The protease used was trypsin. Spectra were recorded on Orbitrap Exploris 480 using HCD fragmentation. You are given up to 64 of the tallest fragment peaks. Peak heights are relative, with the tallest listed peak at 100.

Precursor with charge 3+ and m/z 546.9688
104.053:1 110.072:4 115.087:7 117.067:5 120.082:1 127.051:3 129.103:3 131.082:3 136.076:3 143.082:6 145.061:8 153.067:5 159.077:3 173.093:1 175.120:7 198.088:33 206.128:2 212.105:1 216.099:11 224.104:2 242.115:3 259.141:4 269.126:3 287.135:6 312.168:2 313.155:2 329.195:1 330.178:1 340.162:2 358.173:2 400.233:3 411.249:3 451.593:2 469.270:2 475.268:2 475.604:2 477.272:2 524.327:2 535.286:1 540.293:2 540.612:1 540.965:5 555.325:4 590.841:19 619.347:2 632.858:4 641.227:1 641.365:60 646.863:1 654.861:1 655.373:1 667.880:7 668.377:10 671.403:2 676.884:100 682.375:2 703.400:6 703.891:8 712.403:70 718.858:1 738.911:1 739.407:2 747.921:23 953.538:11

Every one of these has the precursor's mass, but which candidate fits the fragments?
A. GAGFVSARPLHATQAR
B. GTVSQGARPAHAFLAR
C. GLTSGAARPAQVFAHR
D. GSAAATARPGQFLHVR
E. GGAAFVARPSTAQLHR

D, peptide GSAAATARPGQFLHVR. Count the b and y ions that match: 2 for A, 3 for B, 1 for C, 18 for D and 1 for E.

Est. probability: 99%
Explained peaks: 110.072 [Imm-H] | 115.087 [internal-AA-CO] | 117.067 [a2] | 120.082 [Imm-F] | 127.051 [b2-H2O] | 131.082 [internal-SA-CO] | 143.082 [internal-AA] | 145.061 [b2] | 159.077 [internal-SA] | 173.093 [internal-AT] | 175.120 [y1] | 198.088 [b3-H2O] | 206.128 [y3²⁺] | 216.099 [b3] | 259.141 [a4] | 269.126 [b4-H2O] | 287.135 [b4] | 329.195 [internal-TAR] | 330.178 [a5] | 340.162 [b5-H2O] | 358.173 [b5] | 400.233 [y6²⁺] | 411.249 [y3] | 475.268 [y13³⁺] | 475.604 [y13³⁺+i] | 477.272 [y8²⁺] | 524.327 [y4] | 540.965 [p-H2O³⁺] | 555.325 [y9²⁺] | 590.841 [y10²⁺] | 632.858 [y11-NH3²⁺] | 641.365 [y11²⁺] | 667.880 [y12-H2O²⁺] | 668.377 [y12-NH3²⁺] | 671.403 [y5] | 676.884 [y12²⁺] | 703.400 [y13-H2O²⁺] | 703.891 [y13-NH3²⁺] | 712.403 [y13²⁺] | 738.911 [y14-H2O²⁺] | 739.407 [y14-NH3²⁺] | 747.921 [y14²⁺] | 953.538 [y8]